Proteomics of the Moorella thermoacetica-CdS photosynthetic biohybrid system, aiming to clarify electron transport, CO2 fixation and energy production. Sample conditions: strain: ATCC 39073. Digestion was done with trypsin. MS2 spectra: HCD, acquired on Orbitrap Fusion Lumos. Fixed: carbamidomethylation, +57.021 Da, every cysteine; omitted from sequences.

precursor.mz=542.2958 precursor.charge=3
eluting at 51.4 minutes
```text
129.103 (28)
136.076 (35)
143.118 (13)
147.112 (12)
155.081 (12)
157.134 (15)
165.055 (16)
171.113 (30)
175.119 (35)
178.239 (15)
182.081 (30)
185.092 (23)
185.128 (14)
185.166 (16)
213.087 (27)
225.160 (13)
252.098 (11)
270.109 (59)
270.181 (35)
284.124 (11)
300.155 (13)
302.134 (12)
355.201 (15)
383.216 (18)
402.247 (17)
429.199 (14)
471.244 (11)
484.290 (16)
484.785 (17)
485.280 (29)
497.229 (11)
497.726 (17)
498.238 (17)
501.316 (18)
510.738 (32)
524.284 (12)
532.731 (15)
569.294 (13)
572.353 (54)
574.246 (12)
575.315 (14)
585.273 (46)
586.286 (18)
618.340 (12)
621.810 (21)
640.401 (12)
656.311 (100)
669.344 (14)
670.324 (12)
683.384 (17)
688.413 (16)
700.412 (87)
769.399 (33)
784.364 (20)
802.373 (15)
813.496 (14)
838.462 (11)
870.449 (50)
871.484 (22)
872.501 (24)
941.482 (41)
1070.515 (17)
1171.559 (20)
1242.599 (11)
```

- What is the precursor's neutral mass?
  1623.866 Da; that is (m/z − 1.00728) times 3.

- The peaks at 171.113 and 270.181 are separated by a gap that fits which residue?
  gap=99.068; residue=valine (V); residue mass=99.068

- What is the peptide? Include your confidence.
  IGVIATEATIASDAHR (prob. 99%)

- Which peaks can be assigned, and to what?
  * 143.118 = a2
* 171.113 = b2
* 175.119 = y1
* 270.181 = b3
* 284.124 = internal ATE-H2O
* 302.134 = internal ATE
* 383.216 = y3
* 471.244 = y9^2
* 498.238 = y4
* 585.273 = y5
* 586.286 = y11^2
* 621.810 = y12^2
* 656.311 = y6
* 669.344 = y13-H2O^2
* 769.399 = y7
* 838.462 = b9-H2O
* 870.449 = y8
* 941.482 = y9
* 1070.515 = y10
* 1171.559 = y11
* 1242.599 = y12
Apparently also in the isolation window: DPGLQAVINR (2+, m/z 541.80): b2 213.087, b3 270.109, y3 402.247, y4 501.316, y5 572.353, y6 700.412, y7 813.496